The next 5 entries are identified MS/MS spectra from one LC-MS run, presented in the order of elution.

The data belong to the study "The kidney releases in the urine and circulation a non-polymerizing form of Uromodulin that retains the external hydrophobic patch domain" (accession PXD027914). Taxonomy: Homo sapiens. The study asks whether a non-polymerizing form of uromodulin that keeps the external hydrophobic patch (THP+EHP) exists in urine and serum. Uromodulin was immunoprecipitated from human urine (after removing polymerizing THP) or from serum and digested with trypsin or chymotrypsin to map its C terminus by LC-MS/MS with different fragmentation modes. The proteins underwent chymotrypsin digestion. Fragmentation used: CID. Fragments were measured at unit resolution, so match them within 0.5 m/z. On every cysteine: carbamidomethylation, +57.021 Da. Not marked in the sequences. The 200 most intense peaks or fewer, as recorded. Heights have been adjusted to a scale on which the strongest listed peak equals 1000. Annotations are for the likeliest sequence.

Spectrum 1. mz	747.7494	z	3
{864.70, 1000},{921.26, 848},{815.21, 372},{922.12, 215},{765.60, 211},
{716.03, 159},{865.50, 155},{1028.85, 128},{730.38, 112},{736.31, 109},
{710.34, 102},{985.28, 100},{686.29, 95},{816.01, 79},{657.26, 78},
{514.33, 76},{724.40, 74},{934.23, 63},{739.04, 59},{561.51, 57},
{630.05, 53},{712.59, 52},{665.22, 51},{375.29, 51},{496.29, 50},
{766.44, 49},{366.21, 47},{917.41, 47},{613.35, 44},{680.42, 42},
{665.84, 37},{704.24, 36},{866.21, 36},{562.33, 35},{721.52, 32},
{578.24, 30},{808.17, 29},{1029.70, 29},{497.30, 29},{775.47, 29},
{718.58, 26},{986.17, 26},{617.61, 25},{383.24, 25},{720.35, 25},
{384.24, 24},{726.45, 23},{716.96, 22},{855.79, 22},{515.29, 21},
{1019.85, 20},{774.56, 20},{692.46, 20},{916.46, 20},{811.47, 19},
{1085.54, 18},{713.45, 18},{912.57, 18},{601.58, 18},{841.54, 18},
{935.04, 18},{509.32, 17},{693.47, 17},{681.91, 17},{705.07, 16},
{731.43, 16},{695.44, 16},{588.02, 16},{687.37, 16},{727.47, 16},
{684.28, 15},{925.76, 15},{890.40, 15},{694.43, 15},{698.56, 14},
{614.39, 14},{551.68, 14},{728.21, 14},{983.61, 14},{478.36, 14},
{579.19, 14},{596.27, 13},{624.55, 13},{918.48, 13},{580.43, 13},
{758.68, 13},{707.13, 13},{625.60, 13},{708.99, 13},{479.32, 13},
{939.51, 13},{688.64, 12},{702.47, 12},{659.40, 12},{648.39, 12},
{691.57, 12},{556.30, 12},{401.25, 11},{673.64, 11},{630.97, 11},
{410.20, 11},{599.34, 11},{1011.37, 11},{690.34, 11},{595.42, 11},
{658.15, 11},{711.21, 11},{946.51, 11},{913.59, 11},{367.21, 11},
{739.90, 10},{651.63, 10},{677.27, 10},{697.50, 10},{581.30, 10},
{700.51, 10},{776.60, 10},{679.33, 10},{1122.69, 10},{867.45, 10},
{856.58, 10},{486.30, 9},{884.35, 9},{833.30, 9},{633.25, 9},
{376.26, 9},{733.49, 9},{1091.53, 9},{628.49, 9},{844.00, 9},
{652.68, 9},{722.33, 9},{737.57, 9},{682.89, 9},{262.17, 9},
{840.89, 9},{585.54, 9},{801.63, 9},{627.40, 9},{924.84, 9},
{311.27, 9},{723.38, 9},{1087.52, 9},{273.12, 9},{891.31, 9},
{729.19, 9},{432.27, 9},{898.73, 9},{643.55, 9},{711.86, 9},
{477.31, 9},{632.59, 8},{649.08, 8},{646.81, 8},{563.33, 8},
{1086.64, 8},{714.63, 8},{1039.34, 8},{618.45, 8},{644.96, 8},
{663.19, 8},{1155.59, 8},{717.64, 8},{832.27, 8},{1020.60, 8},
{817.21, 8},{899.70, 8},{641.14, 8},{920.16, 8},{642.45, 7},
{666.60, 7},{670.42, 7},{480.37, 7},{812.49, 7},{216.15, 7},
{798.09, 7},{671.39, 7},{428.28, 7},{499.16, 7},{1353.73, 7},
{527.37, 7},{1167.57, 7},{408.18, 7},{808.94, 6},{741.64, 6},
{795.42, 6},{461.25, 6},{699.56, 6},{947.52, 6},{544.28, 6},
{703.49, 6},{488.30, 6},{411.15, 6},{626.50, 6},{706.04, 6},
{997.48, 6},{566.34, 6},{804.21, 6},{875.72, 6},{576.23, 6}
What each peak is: 375.29 (y3+ +SRL), 630.05 (y11++), 716.03 (y13++ +TA), 765.60 (y14++ +V), 815.21 (y15++ +V), 864.70 (y16++ +V), 921.26 (y17++ +I), 985.28 (y18++ +K), 1028.85 (y19++ +S), 686.29 (y19+++), 514.33 (b5+), 613.35 (b6+ +V), 934.23 (b18++), 383.24 (b4-H2O+), 496.29 (b5-H2O+), 376.26 (y3+ isotope), 515.29 (b5+ isotope), 614.39 (b6+ isotope)
Possible sequences: {"ANSKIVVVTAGVRQQEGESRL": "99%"}
Molecular formula: C94H165N31O32 | Precursor error: +1.2 ppm | Intensity explained: 49% | Precursor neutral mass: 2240.226 Da

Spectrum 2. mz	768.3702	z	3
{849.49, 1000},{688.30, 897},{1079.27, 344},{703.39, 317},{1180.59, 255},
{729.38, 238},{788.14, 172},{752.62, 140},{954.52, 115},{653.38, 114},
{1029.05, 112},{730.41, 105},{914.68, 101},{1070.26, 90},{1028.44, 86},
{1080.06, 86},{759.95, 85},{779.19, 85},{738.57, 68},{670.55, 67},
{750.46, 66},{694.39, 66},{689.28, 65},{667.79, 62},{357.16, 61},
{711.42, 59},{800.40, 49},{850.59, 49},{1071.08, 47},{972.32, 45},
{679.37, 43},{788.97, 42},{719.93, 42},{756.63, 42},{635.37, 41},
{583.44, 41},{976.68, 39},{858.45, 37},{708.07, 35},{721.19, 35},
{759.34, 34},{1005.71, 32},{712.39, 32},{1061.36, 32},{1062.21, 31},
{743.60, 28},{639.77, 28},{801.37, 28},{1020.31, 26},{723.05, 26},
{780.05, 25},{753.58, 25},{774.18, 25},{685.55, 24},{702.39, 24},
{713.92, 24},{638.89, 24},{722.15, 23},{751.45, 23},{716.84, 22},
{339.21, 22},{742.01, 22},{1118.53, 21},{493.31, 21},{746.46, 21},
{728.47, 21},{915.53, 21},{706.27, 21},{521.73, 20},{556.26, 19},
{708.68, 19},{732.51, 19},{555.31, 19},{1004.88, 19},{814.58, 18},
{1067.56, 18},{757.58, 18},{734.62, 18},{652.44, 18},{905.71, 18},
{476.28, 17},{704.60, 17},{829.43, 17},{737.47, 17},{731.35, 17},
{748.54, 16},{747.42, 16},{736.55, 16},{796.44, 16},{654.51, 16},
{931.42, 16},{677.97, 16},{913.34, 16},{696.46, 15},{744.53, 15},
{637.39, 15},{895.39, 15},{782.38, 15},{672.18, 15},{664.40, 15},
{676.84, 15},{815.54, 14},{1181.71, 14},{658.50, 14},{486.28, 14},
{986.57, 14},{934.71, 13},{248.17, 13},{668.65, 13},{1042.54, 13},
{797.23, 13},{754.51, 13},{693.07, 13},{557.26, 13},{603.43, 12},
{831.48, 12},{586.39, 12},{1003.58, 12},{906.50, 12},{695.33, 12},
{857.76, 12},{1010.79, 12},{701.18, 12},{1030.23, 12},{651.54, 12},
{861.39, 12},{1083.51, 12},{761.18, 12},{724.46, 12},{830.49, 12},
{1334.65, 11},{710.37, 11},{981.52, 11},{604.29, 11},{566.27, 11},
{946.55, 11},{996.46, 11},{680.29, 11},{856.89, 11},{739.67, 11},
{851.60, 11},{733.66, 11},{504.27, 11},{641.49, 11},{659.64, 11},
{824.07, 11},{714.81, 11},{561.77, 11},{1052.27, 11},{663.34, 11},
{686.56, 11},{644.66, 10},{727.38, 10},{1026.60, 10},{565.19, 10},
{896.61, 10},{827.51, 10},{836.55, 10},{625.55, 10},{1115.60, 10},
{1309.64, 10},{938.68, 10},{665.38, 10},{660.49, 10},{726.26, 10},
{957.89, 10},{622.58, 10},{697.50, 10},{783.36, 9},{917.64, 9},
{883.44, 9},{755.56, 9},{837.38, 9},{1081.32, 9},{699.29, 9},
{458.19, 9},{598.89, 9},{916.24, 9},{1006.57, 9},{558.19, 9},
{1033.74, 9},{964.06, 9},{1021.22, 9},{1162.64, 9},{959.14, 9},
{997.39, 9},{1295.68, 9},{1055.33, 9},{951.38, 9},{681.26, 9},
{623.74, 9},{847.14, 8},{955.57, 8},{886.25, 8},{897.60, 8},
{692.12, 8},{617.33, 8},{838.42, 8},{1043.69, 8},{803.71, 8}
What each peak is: 729.38 (y7+), 800.40 (y8+ +A), 716.84 (b13++), 752.62 (b14++ +A), 788.14 (b15++ +A), 914.68 (b18++ +PGV), 1028.44 (b20++ +DL), 1079.27 (b21++ +T), 711.42 (y7-H2O+), 1070.26 (b21-H2O++), 712.39 (y7-H2O+ isotope), 801.37 (y8+ isotope)
Possible sequences: {"RNVSTGDVNVEM[Oxidation]NAAPGVDLTQ": "90%"}
Molecular formula: C93H155N29O37S | Precursor error: +1.2 ppm | Intensity explained: 18% | Precursor neutral mass: 2302.089 Da

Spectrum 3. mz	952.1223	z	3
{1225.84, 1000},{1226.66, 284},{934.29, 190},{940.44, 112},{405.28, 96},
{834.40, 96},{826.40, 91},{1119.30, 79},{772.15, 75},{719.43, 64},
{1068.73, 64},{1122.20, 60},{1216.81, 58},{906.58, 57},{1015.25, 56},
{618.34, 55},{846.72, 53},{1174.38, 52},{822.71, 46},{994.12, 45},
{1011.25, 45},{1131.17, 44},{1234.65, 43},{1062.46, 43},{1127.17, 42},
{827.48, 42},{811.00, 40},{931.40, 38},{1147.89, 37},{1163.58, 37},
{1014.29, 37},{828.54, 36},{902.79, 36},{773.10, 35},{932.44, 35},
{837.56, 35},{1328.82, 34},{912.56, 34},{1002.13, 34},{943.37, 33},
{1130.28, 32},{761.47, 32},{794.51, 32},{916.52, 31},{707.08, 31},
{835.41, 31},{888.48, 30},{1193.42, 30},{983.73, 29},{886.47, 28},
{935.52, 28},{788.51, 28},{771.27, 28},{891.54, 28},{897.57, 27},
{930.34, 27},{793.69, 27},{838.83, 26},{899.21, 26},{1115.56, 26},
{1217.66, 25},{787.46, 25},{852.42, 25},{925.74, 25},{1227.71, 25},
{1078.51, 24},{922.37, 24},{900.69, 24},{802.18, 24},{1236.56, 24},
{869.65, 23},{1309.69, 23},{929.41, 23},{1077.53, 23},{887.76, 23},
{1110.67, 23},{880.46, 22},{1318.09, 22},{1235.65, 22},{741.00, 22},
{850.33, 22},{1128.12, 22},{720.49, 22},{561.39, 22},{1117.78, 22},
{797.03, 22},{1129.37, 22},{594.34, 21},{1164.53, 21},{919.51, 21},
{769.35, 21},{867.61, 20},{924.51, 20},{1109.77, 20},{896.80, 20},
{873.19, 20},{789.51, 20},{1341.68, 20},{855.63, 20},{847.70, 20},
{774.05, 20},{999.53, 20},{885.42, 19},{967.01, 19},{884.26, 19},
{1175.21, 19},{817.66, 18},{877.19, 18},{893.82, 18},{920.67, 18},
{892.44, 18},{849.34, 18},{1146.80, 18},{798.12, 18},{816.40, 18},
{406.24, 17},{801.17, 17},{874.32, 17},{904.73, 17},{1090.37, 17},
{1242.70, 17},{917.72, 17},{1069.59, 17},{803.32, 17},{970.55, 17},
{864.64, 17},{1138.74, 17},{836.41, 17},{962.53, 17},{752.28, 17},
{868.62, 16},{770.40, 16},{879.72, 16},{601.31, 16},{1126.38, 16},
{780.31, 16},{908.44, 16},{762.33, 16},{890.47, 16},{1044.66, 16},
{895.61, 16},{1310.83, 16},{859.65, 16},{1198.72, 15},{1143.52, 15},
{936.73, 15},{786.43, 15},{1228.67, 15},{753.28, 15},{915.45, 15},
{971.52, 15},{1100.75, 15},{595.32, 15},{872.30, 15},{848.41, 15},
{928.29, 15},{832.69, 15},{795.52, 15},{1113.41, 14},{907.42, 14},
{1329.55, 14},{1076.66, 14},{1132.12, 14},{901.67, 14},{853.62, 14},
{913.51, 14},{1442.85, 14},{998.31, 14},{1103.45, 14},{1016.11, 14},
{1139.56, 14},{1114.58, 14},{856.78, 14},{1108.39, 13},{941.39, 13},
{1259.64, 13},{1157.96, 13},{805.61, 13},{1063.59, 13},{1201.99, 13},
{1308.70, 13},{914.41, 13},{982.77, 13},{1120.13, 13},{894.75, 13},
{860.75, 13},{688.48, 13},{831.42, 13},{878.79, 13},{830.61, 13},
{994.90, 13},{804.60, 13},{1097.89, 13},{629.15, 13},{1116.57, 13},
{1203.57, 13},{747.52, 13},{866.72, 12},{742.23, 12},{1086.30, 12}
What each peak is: 405.28 (y4+), 561.39 (y5+ +R), 618.34 (y6+ +G), 719.43 (y7+ +T), 834.40 (y8+ +D), 1062.46 (y10+ +DL), 1163.58 (y11+ +T), 1234.65 (y12+ +A), 826.40 (y16++), 940.44 (y18++ +KV), 1225.84 (b24++), 406.24 (y4+ isotope), 720.49 (y7+ isotope), 835.41 (y8+ isotope), 1063.59 (y10+ isotope), 1164.53 (y11+ isotope), 1235.65 (y12+ isotope)
Possible sequences: {"VVTGNMGSNDKVGDFVATDLDTGRPSTT": "99%"}
Molecular formula: C118H192N34O46S | Precursor error: +0.0 ppm | Intensity explained: 28% | Precursor neutral mass: 2853.345 Da

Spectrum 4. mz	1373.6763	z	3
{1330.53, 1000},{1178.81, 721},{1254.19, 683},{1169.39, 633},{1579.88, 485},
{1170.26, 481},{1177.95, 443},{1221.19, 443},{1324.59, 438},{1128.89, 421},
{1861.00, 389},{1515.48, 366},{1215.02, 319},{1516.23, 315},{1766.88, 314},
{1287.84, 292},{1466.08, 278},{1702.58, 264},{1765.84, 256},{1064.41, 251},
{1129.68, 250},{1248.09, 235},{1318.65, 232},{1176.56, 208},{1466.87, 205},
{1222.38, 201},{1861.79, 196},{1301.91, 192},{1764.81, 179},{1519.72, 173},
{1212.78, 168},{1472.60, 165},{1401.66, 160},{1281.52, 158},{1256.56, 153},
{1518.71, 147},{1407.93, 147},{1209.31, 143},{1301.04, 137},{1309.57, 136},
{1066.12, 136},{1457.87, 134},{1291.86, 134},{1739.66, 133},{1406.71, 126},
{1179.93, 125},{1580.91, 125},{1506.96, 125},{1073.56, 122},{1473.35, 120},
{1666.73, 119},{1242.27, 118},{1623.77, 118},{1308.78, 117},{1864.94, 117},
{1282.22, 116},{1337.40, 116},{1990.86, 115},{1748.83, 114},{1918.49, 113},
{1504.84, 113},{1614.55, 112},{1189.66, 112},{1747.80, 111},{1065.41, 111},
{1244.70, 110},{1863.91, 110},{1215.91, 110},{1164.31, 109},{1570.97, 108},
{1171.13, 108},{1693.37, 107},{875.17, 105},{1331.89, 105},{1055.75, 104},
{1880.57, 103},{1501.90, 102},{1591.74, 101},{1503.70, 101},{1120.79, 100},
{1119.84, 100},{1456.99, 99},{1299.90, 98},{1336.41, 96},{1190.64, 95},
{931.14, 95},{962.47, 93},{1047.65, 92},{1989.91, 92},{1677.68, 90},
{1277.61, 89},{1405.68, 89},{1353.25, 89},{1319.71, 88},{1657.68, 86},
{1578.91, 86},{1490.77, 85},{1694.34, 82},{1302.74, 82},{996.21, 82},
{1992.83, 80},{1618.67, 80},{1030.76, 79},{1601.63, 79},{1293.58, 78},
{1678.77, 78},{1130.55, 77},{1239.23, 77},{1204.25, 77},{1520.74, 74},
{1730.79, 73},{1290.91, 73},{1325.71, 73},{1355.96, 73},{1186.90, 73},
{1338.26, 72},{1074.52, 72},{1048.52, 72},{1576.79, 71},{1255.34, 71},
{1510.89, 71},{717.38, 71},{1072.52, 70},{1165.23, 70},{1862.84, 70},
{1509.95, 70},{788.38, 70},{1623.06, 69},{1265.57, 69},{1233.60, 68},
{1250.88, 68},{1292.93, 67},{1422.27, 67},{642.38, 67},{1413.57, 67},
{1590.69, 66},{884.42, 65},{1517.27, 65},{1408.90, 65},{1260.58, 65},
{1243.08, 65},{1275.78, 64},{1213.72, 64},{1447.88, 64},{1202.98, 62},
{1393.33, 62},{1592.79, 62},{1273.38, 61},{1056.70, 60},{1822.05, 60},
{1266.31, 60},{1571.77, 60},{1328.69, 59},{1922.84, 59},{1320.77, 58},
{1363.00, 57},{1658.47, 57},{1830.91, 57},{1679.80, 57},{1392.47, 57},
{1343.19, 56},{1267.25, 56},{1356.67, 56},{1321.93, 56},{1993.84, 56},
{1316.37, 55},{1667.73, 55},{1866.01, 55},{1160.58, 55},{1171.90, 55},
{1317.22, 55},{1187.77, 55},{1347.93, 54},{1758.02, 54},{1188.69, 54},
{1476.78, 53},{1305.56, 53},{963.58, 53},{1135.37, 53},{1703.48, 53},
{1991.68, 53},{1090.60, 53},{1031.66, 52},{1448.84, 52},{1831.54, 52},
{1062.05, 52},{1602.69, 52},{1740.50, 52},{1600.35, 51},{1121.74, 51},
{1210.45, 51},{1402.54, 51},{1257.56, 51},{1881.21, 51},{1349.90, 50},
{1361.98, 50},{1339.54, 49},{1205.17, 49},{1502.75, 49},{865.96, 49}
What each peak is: 717.38 (y6+), 788.38 (y7+ +A), 962.47 (y9+ +SS), 1090.60 (y10+ +Q), 1189.66 (y11+ +V), 1318.65 (y12+ +E), 1503.70 (y14+ +GQ), 1590.69 (y15+ +S), 1677.68 (y16+ +S), 1764.81 (y17+ +S), 1863.91 (y18+ +V), 1992.83 (y19+ +E), 1301.04 (y24++), 1472.60 (y27++ +TQI), 1739.66 (y31++), 642.38 (b5+), 884.42 (b7+ +NQ), 1047.65 (b8+ +Y), 1176.56 (b9+ +E), 1277.61 (b10+ +T), 1405.68 (b11+ +Q), 1518.71 (b12+ +I), 1861.00 (b15+ +TQI), 931.14 (b15++), 1989.91 (b16+ +E), 1128.89 (b18++ +HE), 1308.78 (b22++), 1337.40 (b23++ +G), 1466.08 (b25++ +QE), 1515.48 (b26++ +V), 1765.84 (b31++), 1212.78 (b20-H2O++), 1177.95 (b19++ or b31+++), 1747.80 (b14+ or y17-NH3+), 963.58 (y9+ isotope), 1048.52 (b8+ isotope), 1190.64 (y11+ isotope), 1319.71 (y12+ isotope), 1504.84 (y14+ isotope), 1519.72 (b12+ isotope), 1678.77 (y16+ isotope), 1864.94 (y18+ isotope), 1990.86 (b16+ isotope), 1993.84 (y19+ isotope)
Possible sequences: {"RKDIENQYETQITQIEHEVSSSGQEVQSSAKEVTQL": "99%"}
Molecular formula: C172H280N50O67 | Precursor error: +0.7 ppm | Intensity explained: 25% | Precursor neutral mass: 4118.007 Da

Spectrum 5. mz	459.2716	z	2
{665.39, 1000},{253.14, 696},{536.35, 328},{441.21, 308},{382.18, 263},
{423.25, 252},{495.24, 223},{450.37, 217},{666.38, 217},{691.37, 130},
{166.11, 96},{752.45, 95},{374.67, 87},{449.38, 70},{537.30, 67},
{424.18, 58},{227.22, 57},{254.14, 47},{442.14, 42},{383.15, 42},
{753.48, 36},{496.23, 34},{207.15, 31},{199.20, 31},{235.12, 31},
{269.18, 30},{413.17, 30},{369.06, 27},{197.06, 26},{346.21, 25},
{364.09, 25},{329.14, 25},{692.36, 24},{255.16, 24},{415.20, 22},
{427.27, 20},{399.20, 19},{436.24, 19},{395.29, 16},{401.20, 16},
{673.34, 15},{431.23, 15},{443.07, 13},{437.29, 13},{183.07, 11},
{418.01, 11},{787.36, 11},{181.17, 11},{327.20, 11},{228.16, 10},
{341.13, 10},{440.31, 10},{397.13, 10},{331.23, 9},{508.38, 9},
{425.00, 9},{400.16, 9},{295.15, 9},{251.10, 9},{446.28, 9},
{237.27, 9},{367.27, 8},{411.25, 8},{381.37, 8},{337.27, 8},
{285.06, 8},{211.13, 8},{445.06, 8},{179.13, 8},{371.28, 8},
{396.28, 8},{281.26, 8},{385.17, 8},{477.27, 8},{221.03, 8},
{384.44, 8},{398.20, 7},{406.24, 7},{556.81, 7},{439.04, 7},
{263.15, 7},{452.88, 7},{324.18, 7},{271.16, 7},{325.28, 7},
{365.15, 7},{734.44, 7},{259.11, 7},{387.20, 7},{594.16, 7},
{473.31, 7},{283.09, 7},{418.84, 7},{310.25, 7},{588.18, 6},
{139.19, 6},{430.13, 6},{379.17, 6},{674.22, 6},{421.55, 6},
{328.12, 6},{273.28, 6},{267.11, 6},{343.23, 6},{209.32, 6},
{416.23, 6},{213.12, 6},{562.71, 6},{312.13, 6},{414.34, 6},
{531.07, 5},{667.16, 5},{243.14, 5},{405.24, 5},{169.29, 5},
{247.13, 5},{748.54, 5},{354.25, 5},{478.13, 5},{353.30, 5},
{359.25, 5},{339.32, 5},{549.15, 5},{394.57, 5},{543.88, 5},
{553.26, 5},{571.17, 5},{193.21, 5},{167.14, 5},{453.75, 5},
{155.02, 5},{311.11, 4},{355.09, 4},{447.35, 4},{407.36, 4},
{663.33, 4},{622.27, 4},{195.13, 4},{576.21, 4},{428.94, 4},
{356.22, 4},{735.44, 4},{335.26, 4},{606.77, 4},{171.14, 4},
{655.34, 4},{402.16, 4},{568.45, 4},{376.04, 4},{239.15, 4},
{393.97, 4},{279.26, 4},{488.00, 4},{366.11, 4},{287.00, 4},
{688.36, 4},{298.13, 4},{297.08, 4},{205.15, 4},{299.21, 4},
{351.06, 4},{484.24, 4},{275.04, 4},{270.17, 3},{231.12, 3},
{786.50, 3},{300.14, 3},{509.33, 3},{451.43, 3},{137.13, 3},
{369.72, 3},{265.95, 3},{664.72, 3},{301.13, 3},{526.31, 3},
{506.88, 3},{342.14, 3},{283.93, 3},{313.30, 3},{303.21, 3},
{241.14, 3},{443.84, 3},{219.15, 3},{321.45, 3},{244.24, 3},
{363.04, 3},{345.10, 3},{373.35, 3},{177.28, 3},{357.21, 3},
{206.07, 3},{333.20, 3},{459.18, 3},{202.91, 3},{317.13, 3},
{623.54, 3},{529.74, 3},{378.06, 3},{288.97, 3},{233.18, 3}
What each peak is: 166.11 (y1+ +F), 253.14 (y2+ +S), 382.18 (y3+ +E), 495.24 (y4+ +L), 691.37 (y6+ +PV), 227.22 (b2+ +LL), 423.25 (b4+ +PV), 536.35 (b5+ +L), 665.39 (b6+ +E), 752.45 (b7+ +S), 235.12 (y2-H2O+), 364.09 (y3-H2O+), 199.20 (a2+), 450.37 (precursor-H2O++), 365.15 (y3-H2O+ isotope), 383.15 (y3+ isotope), 424.18 (b4+ isotope), 496.23 (y4+ isotope), 537.30 (b5+ isotope), 666.38 (b6+ isotope), 692.36 (y6+ isotope), 753.48 (b7+ isotope)
Possible sequences: {"LLPVLESF": "99%"}
Molecular formula: C45H72N8O12 | Precursor error: +1.8 ppm | Intensity explained: 69% | Precursor neutral mass: 916.529 Da